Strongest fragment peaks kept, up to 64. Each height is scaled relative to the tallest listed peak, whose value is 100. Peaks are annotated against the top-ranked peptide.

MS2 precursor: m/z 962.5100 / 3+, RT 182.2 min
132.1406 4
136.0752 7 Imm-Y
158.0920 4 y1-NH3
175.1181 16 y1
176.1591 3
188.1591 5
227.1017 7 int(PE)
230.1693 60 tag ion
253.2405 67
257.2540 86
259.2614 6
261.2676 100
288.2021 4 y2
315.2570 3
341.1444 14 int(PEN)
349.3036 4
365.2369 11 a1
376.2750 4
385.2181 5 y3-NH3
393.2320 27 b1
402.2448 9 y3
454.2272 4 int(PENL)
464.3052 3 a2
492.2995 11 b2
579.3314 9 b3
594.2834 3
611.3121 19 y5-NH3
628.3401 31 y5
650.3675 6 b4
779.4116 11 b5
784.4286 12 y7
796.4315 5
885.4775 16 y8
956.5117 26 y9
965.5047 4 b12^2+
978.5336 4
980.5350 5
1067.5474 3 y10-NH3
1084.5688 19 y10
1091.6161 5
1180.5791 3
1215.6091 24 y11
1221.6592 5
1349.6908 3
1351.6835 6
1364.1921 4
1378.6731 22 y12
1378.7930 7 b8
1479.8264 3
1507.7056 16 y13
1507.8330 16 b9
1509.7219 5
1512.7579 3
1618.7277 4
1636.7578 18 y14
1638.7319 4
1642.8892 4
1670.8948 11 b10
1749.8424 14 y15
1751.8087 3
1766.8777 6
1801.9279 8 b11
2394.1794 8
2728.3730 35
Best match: [TMT6plex]-YVSAEK[TMT6plex]LEEYMQATGVPENLR
Posterior probability: 0.99
Not ruled out: none
PTMs: a TMT 6/10/11-plex tag on the N-terminus and a TMT 6/10/11-plex tag on K6; Chemical formula: C122[13C]8H207N29[15N]2O40S; Bond coverage: 18 of 20; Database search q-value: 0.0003; From protein: Lipocalin/cytosolic fatty-acid binding domain-containing protein (MGAL_10B025853, A0A8B6GHC2); Protein positions: 9-29; Protein's organism: Mytilus galloprovincialis; Precursor neutral mass: 2884.508 Da; Residues the ladder does not order: G15-V16, P17-E18

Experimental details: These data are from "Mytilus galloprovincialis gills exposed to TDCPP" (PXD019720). Sample organism: Mytilus galloprovincialis. Sample conditions: run type: fraction series; material: gills; mixed conditions: control, solvent control (acetone) and TDCPP 10 µg/L at 7 and 28 days; extract: high pH reversed-phase peptide fraction; fraction: fraction 5. The digestion used trypsin. Mass spectrometer: LTQ Orbitrap Elite.